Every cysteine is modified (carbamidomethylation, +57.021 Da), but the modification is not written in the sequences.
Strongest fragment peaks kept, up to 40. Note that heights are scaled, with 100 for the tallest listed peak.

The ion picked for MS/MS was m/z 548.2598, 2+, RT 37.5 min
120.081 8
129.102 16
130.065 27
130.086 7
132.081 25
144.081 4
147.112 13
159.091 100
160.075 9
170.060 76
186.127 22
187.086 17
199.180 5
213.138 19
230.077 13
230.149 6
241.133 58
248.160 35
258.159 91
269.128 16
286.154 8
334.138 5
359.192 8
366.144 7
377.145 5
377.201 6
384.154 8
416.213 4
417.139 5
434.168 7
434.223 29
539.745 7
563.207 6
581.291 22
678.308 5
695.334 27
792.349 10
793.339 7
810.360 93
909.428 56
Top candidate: WVDNFGETK (prob. 99%)
Chemical formula: C50H70N12O16 | Calculated mass: 1094.5033 Da | Precursor mass error: +1.6 ppm | Matched intensity: 66% | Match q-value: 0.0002 | From protein: Failed axon connections homolog (LOC116292858, A0A6P8HM51) | Observed mass: 1094.505 Da | Order not shown by the fragments: none
Peak annotations:
* 147.112 = y1
* 248.160 = y2
* 377.201 = y3
* 434.223 = y4
* 581.291 = y5
* 695.334 = y6
* 810.360 = y7
* 909.428 = y8
* 286.154 = b2
* 129.102 = y1-H2O
* 130.086 = y1-NH3
* 230.149 = y2-H2O
* 359.192 = y3-H2O
* 416.213 = y4-H2O
* 678.308 = y6-NH3
* 792.349 = y7-H2O
* 793.339 = y7-NH3
* 258.159 = a2
* 539.745 = precursor-NH3++
* 230.077 = int DN
* 334.138 = int FGE
* 377.145 = int DNF
* 434.168 = int DNFG
* 120.081 = imm(F)
* 159.091 = imm(W)

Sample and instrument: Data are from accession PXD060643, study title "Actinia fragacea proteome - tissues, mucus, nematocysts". The sample was prepared from Actinia fragacea. Conditions of this sample: material: nematocysts; extract: SDT buffer protein extract, trypsin digest. Protein digestion was performed with trypsin. Instrument for these spectra: Q Exactive HF.